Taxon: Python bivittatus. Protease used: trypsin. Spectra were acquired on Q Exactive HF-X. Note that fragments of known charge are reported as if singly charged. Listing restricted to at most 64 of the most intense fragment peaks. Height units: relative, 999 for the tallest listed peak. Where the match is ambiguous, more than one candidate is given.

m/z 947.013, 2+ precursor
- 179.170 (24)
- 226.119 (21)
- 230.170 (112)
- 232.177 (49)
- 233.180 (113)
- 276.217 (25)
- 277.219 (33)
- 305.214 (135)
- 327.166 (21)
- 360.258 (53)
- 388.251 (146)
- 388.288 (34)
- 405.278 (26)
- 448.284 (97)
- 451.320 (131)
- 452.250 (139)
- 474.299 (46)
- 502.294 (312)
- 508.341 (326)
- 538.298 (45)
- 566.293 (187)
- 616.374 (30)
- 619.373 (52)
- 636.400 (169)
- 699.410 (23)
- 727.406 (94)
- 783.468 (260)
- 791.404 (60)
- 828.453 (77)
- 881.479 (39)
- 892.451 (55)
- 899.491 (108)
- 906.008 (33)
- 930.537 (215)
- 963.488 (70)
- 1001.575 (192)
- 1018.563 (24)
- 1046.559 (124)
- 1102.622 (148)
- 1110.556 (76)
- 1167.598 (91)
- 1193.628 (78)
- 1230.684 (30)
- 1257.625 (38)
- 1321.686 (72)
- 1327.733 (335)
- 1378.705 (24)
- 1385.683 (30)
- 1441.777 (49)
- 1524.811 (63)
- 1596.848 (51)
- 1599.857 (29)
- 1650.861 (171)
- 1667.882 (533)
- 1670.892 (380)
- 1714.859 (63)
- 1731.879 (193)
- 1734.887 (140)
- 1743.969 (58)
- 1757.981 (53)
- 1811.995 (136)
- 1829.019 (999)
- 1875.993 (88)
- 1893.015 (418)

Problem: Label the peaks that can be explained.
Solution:
451.32 y1 +K[TMTpro]
508.34 y2 +G
636.40 y3 +Q
783.47 y4 +F
930.54 y5 +F
1001.58 y6 +A
1102.62 y7 +T
1230.68 y8 +Q
1327.73 y9 +P
1441.78 y10 +N
452.25 b1 +[TMTpro]-M[Oxidation]
566.29 b2 +N
791.40 b4 +PQ
892.45 b5 +T
963.49 b6 +A
1110.56 b7 +F
1257.63 b8 +F
1385.68 b9 +Q
619.37 y3-NH3
502.29 b2-CH4SO
727.41 b4-CH4SO
828.45 b5-CH4SO
899.49 b6-CH4SO
1046.56 b7-CH4SO
1193.63 b8-CH4SO
1321.69 b9-CH4SO
1378.71 b10-CH4SO
538.30 a2
1893.02 precursor
327.17 PQT internal
305.21 tag ion

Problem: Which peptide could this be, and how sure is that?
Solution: [TMTpro]-M[Oxidation]NPQTAFFQGK[TMTpro] (almost certain, 99%)

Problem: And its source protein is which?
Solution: Sterol carrier protein 2 (SCP2, A0A9F2WCJ2), residues 506 to 516.